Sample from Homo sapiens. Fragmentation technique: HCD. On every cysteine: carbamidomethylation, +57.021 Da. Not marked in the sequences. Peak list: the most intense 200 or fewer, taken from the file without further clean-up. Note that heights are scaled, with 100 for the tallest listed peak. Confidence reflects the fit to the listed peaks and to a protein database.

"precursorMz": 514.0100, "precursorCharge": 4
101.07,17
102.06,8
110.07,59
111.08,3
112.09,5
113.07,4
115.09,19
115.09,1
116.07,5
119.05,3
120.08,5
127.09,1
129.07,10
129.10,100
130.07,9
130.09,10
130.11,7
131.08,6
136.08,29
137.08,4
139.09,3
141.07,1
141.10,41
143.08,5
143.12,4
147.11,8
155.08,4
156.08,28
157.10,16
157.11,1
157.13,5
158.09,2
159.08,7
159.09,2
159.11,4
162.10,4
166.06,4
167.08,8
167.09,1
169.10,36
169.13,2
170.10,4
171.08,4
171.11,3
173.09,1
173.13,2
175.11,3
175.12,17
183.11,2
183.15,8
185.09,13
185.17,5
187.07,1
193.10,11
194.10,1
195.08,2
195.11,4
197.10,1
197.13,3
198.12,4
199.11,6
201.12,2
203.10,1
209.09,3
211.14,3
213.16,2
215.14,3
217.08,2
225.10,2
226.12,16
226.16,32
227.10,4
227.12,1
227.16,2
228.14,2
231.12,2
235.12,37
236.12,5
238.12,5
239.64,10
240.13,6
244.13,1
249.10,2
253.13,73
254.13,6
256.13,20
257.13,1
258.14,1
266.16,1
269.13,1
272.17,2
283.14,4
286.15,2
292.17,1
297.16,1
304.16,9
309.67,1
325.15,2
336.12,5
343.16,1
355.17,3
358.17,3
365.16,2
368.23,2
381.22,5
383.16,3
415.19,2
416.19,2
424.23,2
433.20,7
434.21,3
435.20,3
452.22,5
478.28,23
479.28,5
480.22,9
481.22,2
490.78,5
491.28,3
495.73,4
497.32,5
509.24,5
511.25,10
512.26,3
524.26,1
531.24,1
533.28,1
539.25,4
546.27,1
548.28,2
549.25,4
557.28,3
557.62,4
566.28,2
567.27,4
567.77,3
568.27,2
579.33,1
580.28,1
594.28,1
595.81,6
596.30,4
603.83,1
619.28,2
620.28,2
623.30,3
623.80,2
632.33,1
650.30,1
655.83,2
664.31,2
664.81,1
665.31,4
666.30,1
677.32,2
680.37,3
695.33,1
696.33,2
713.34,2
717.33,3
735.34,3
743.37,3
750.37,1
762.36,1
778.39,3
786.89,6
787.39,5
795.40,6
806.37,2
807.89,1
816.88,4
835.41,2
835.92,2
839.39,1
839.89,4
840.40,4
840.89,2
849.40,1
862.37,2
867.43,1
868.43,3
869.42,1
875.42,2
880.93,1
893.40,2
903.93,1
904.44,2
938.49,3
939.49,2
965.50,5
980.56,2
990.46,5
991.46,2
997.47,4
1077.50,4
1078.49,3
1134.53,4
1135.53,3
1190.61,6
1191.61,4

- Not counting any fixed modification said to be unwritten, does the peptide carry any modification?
  The answer is no.

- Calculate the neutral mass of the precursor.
  The expression (m/z − 1.00728) × 4 evaluates to 2052.011 Da.

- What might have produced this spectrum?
  1) GAPASPSASHPQGLDTTPKPH - very high, 99%

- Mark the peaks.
  a2 (101.07); immonium H (110.07); immonium H iso1 (111.08); b2 (129.07); y1 (156.08); a3 (198.12); b3 (226.12); b3 iso1 (227.12); y2-H2O (235.12); y2-H2O iso1 (236.12); int. PAS-H2O (238.12); y4²⁺ (239.64); int. APA (240.13); y2 (253.13); y2 iso1 (254.13); int. PAS (256.13); int. PAS iso1 (257.13); int. PQG (283.14); b4 (297.16); int. ASPS (343.16); y3 (381.22); int. SASH (383.16); y4 (478.28); y4 iso1 (479.28); int. PSASH (480.22); int. PSASH iso1 (481.22); int. PQGLD (511.25); int. PQGLD iso1 (512.26); y16³⁺ (557.28); y16³⁺ iso1 (557.62); y5 (579.33); y11²⁺ (595.81); y12-NH3²⁺ (655.83); y6 (680.37); y14²⁺ (743.37); y7-NH3 (778.39); y15²⁺ (786.89); y15²⁺ iso1 (787.39); y7 (795.40); y16²⁺ (835.41); y9 (965.50); y11 (1190.61); y11 iso1 (1191.61)

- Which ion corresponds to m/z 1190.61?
  It is y11 at m/z 1190.61: the last 11 residues (PQGLDTTPKPH), charge 1+.